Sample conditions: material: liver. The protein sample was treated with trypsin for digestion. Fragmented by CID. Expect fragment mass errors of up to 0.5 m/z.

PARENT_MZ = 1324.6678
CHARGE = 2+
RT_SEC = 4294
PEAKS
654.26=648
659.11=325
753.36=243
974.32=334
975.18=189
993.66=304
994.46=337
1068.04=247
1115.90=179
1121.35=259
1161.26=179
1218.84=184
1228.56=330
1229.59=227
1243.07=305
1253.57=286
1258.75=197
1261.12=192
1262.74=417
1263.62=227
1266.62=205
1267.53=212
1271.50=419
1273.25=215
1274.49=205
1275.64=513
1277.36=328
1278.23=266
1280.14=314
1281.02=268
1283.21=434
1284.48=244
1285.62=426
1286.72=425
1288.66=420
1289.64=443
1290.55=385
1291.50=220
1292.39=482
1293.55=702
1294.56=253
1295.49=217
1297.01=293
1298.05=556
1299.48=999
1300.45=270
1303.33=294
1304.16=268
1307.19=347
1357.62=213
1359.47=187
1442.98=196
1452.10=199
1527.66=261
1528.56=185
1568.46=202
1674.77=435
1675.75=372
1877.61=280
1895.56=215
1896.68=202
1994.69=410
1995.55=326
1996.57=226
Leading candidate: (cam)-TFSHELSDFGLESTTGEVPVVAIR
Chance of being right: 0.20
Other possibilities: TFSH(cam)ELSDFGLESTTGEVPVVAIR, probability 0.10
Localization is not certain.
Labelled peaks under the best match: 654.26 y6 | 753.36 y7 | 1228.56 y12 | 1357.62 y13 | 1527.66 y15 | 1674.77 y16 | 659.11 b5 | 974.32 b8 | 1121.35 b9 | 1291.50 b11 | 1895.56 b17 | 1994.69 b18 | 1877.61 b17-H2O | 975.18 b8 iso1 | 1229.59 y12 iso1 | 1528.56 y15 iso1 | 1675.75 y16 iso1 | 1896.68 b17 iso1 | 1995.55 b18 iso1